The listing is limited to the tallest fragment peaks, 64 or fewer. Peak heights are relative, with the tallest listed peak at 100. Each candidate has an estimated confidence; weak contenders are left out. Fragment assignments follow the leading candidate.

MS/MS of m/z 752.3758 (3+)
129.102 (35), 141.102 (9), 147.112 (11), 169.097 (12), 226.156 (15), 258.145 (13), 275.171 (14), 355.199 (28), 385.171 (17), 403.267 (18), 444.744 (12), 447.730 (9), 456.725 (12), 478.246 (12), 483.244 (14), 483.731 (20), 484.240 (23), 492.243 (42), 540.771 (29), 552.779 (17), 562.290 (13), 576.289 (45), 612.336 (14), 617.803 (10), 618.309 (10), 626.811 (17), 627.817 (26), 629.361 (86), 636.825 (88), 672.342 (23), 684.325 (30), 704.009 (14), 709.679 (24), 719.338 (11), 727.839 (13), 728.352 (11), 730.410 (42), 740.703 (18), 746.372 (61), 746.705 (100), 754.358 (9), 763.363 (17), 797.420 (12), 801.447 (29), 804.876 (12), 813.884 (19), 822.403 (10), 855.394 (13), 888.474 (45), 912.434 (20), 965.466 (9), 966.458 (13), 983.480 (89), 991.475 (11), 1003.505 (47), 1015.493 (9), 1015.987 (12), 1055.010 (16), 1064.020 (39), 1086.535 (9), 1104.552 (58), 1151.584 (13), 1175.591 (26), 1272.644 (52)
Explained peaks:
ion	m/z
y1+ +K	147.11
y2+ +Q	275.17
y3+ +K	403.27
y5+ +PE	629.36
y6+ +T	730.41
y7+ +A	801.45
y8+ +S	888.47
y8++	444.74
y9+ +D	1003.51
y10+ +T	1104.55
y10++	552.78
y11+ +A	1175.59
y12+ +P	1272.64
y12++	636.83
y13++ +A	672.34
y16++ +GQD	822.40
y19++ +EEK	1015.49
y20++ +P	1064.02
y20+++	709.68
b2+ +KP	226.16
b3+ +E	355.20
b4+ +E	484.24
b5+ +K	612.34
b7+ +GQ	797.42
b8+ +D	912.43
b8++	456.73
b9+ +A	983.48
b9++	492.24
b10++ +P	540.77
b11++ +A	576.29
b12++ +T	626.81
b13++ +D	684.33
b14++ +S	727.84
b15++ +A	763.36
b16++ +T	813.88
b20++	1055.01
y1-H2O+	129.10
y2-NH3+	258.15
y10-H2O+	1086.54
y12-H2O++	627.82
b3-H2O++	169.10
b9-H2O+	965.47
b9-NH3+	966.46
b9-H2O++	483.24
b9-NH3++	483.73
b12-H2O++	617.80
b15-H2O++	754.36
b16-H2O++	804.88
precursor-H2O+++	746.37
precursor-NH3+++	746.71
internal PATD	385.17
b12-H2O++ isotope	618.31
y19++ isotope	1015.99
Top candidate: KPEEKGQDAPATDSATPEKQK
Reliability: 0.99
Mods: none | Theoretical neutral mass: 2254.1077 Da | Intensity explained: 92% | Cleavages seen: 18 of 20 | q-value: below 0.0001

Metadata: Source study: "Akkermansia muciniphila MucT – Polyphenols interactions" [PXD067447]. Origin (species): Akkermansia muciniphila ATCC BAA-835. Recorded for this sample: strain: MucT (ATCC BAA-835); material: cells; medium: basal medium; treatment: vehicle control; time: 12 h. Peptides were generated by digestion with trypsin. Fragmentation: HCD; instrument: Orbitrap Exploris 480.